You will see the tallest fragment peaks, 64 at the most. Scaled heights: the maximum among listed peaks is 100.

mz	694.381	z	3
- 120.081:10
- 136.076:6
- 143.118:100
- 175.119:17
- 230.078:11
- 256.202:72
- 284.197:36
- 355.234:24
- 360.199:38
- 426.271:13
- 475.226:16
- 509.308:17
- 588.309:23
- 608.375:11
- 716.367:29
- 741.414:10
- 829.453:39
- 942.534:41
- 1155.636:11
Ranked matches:
1) [+57.0215]-ILAATVDNANVLLQIDNAR - leaning
Measured neutral mass: 2080.121 Da
What each peak is: a(1) 143.118, a(2) 256.202, y(8) 942.534, y(7) 829.453, y(3) 360.199, b(2) 284.197, y(6) 716.367, b(3) 355.234, y(5) 588.309, b(5)-H2O 509.308, y(1) 175.119, y(4) 475.226, b(4) 426.271, internal-DN 230.078, b(6)-H2O 608.375, b(7) 741.414

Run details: The sample was taken from Rattus norvegicus. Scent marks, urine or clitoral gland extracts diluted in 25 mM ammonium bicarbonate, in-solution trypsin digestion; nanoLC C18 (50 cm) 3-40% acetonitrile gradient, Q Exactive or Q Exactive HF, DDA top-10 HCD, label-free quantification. Protease: trypsin.